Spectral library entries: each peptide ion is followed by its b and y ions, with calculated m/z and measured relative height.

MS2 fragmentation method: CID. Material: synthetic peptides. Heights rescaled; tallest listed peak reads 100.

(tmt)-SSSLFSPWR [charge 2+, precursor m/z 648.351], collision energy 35
```text
[317.202,11] <b1>
[361.198,2] <y2>
[404.234,8] <b2>
[458.251,18] <y3>
[490.253,2] <y8^2>
[491.266,19] <b3>
[545.283,15] <y4>
[604.350,40] <b4>
[692.352,17] <y5>
[751.419,60] <b5>
[805.436,12] <y6>
[838.451,100] <b6>
[892.468,15] <y7>
[935.504,2] <b7>
[979.500,25] <y8>
[1121.583,23] <b8>
```

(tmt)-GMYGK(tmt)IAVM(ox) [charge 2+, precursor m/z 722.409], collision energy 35
```text
[287.192,3] <b1>
[418.232,5] <b2>
[498.291,13] <b5^2>
[554.833,20] <b6^2>
[581.295,5] <b3>
[590.352,51] <b7^2>
[638.317,1] <b4>
[639.886,100] <b8^2>
[863.522,5] <y6>
[995.575,3] <b5>
[1026.586,5] <y7>
[1108.659,4] <b6>
[1157.626,1] <y8>
[1179.696,2] <b7>
[1278.764,1] <b8>
```

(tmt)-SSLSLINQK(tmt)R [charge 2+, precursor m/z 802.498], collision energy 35
```text
[317.202,15] <b1>
[404.234,20] <b2>
[444.285,7] <y5^2>
[517.318,59] <b3>
[532.377,11] <y2>
[544.343,22] <y7^2>
[604.350,35] <b4>
[644.401,24] <y9^2>
[660.435,26] <y3>
[715.443,100] <b9^2>
[717.434,61] <b5>
[774.478,91] <y4>
[830.518,30] <b6>
[887.562,43] <y5>
[944.561,33] <b7>
[1000.646,30] <y6>
[1072.620,13] <b8>
[1087.678,63] <y7>
[1200.763,20] <y8>
[1287.795,28] <y9>
[1429.878,67] <b9>
```

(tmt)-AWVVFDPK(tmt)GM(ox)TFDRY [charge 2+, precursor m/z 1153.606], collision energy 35
```text
[338.182,2] <y2>
[487.287,7] <b2>
[586.355,10] <b3>
[680.350,6] <y9^2>
[685.423,10] <b4>
[832.492,6] <b5>
[860.932,2] <y12^2>
[905.382,1] <y7>
[947.519,100] <b6>
[1003.506,2] <y14^2>
[1044.572,1] <b7>
[1063.069,5] <b14^2>
[1359.693,53] <y9>
[1401.829,1] <b8>
[1474.720,2] <y10>
[1621.788,2] <y11>
[1720.857,2] <y12>
[1969.029,2] <b13>
```

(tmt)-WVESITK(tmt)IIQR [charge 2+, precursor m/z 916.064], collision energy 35
```text
[303.178,4] <y2>
[416.250,82] <b1>
[443.805,4] <y5^2>
[494.329,4] <y6^2>
[515.318,41] <b2>
[529.346,18] <y4>
[550.871,4] <y7^2>
[594.387,27] <y8^2>
[644.361,79] <b3>
[651.895,38] <b7^2>
[658.909,11] <y9^2>
[708.443,86] <y10^2>
[731.393,32] <b4>
[764.979,46] <b9^2>
[829.008,59] <b10^2>
[844.477,20] <b5>
[886.604,98] <y5>
[945.524,12] <b6>
[987.651,57] <y6>
[1100.735,29] <y7>
[1187.767,100] <y8>
[1302.782,20] <b7>
[1316.810,79] <y9>
[1415.878,98] <y10>
[1528.950,16] <b9>
[1657.009,30] <b10>
```

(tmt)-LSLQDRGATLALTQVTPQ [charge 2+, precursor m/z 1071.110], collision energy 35
```text
[343.254,2] <b1>
[345.177,2] <y3>
[430.286,3] <b2>
[444.245,3] <y4>
[543.370,3] <b3>
[572.304,2] <y5>
[642.877,4] <b10^2>
[671.429,4] <b4>
[673.352,1] <y6>
[678.396,7] <b11^2>
[734.938,9] <b12^2>
[735.899,4] <y14^2>
[785.462,11] <b13^2>
[786.436,19] <y7>
[799.928,2] <y15^2>
[849.491,48] <b14^2>
[856.471,5] <y16^2>
[857.473,4] <y8>
[899.025,67] <b15^2>
[899.987,8] <y17^2>
[942.557,12] <b6>
[949.549,100] <b16^2>
[970.557,9] <y9>
[998.075,88] <b17^2>
[999.578,10] <b7>
[1142.642,3] <y11>
[1171.663,5] <b9>
[1284.747,13] <b10>
[1355.764,21] <y13>
[1468.869,11] <b12>
[1470.791,2] <y14>
[1569.916,3] <b13>
[1598.850,2] <y15>
[1697.975,3] <b14>
[1711.934,3] <y16>
[1797.043,7] <b15>
[1798.966,2] <y17>
[1898.091,9] <b16>
```

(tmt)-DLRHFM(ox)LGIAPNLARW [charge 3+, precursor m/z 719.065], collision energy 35
```text
[345.197,50] <b1>
[608.329,17] <b8^2>
[664.871,33] <b9^2>
[700.390,50] <b10^2>
[756.415,67] <y6>
[805.937,17] <b12^2>
[827.452,33] <y7>
[897.998,17] <b14^2>
[905.999,100] <y15^2>
[997.558,33] <y9>
```

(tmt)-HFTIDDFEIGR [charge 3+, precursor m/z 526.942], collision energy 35
```text
[175.119,6] <y1>
[232.140,15] <y2>
[257.652,5] <b2^2>
[308.176,61] <b3^2>
[311.171,8] <y5^2>
[345.224,53] <y3>
[364.718,22] <b4^2>
[367.229,28] <b1>
[368.685,6] <y6^2>
[422.232,70] <b5^2>
[426.198,4] <y7^2>
[474.267,74] <y4>
[479.745,96] <b6^2>
[482.740,20] <y8^2>
[514.298,35] <b2>
[533.264,1] <y9^2>
[553.279,32] <b7^2>
[606.798,3] <y10^2>
[615.345,51] <b3>
[617.801,70] <b8^2>
[621.336,59] <y5>
[674.343,14] <b9^2>
[702.854,9] <b10^2>
[728.429,13] <b4>
[736.362,57] <y6>
[843.456,6] <b5>
[851.389,100] <y7>
[958.483,11] <b6>
[964.473,22] <y8>
[1065.521,2] <y9>
[1105.552,1] <b7>
```

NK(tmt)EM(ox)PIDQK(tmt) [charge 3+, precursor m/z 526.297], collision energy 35
```text
[236.658,2] <b2^2>
[252.671,1] <y2^2>
[301.179,4] <b3^2>
[310.184,3] <y3^2>
[366.726,2] <y4^2>
[374.697,44] <b4^2>
[376.276,27] <y1>
[415.253,100] <y5^2>
[423.223,8] <b5^2>
[472.308,27] <b2>
[479.765,51] <b6^2>
[488.770,17] <y6^2>
[504.334,62] <y2>
[537.279,13] <b7^2>
[553.292,4] <y7^2>
[601.351,38] <b3>
[619.361,75] <y3>
[732.445,6] <y4>
[748.386,67] <b4>
[829.498,38] <y5>
```

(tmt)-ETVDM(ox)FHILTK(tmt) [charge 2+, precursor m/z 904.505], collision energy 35
```text
[359.213,10] <b1>
[376.276,20] <y1>
[460.260,11] <b2>
[477.323,29] <y2>
[553.263,2] <b7^2>
[559.329,12] <b3>
[590.407,49] <y3>
[609.805,2] <b8^2>
[666.347,2] <b9^2>
[674.356,100] <b4>
[674.878,34] <y9^2>
[703.492,27] <y4>
[716.871,1] <b10^2>
[725.402,14] <y10^2>
[821.391,9] <b5>
[840.550,30] <y5>
[968.460,10] <b6>
[987.619,14] <y6>
[1105.519,14] <b7>
[1134.654,39] <y7>
[1218.603,20] <b8>
[1249.681,12] <y8>
[1331.687,14] <b9>
[1348.750,4] <y9>
[1432.734,6] <b10>
[1449.797,6] <y10>
```

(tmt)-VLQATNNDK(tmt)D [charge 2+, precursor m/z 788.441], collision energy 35
```text
[329.239,40] <b1>
[442.323,42] <b2>
[491.303,100] <y2>
[503.754,3] <y7^2>
[567.783,3] <y8^2>
[570.381,44] <b3>
[606.330,19] <y3>
[624.325,48] <y9^2>
[641.418,42] <b4>
[720.373,24] <y4>
[721.922,53] <b9^2>
[742.466,23] <b5>
[834.415,13] <y5>
[856.509,16] <b6>
[935.463,37] <y6>
[970.552,13] <b7>
[1006.500,34] <y7>
[1085.579,95] <b8>
[1134.559,15] <y8>
[1247.643,40] <y9>
```